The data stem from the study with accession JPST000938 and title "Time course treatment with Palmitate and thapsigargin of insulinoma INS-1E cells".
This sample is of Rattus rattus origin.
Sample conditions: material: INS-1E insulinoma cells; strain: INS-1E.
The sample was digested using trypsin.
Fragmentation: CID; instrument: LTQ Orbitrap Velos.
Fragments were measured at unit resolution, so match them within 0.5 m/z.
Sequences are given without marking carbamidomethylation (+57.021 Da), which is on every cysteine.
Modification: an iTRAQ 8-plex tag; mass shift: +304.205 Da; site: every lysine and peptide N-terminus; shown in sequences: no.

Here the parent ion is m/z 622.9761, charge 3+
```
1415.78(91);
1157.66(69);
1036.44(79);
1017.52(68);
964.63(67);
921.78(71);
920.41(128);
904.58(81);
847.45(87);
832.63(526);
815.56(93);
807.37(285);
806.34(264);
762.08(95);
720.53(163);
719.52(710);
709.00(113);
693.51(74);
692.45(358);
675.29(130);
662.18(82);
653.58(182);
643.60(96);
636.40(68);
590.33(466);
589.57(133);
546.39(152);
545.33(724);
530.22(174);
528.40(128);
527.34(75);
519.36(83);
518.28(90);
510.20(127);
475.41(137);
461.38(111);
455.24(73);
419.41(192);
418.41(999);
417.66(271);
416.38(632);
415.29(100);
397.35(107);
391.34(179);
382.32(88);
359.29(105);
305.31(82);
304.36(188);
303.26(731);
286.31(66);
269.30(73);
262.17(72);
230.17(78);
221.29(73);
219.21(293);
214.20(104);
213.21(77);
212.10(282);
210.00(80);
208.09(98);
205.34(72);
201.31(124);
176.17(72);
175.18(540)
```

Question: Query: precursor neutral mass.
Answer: The expression (m/z − 1.00728) × 3 evaluates to 1865.906 Da.

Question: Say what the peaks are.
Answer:
* 175.18 = y1
* 286.31 = y2-17
* 303.26 = y2
* 416.38 = y3
* 418.41 = b1
* 419.41 = b1 M+1
* 475.41 = b2
* 518.28 = y8^2+
* 527.34 = y4-18
* 528.40 = y4-17
* 545.33 = y4
* 546.39 = y4 M+1
* 590.33 = b3
* 662.18 = b9^2+
* 692.45 = y5
* 693.51 = y5 M+1
* 719.52 = b4
* 720.53 = b4 M+1
* 806.34 = y6
* 832.63 = b5
* 920.41 = y7
* 1017.52 = y8-18
* 1157.66 = b8-18

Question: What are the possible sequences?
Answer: IGDELDNNM[Oxidation]ELQR
Probability correct: 99%

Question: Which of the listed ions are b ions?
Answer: b1, b2, b3, b4, b5 and b9.

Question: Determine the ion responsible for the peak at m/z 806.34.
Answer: Peak at m/z 806.34, assigned y6: the last 6 residues (NMELQR), charge 1+.

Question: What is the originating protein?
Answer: Apoptosis regulator BAX (rCG_54570, A6JB36, Rattus norvegicus), residues 66 to 78; it is shared, with other genes numbering 1.

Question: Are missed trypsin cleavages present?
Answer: Missed cleavages: none.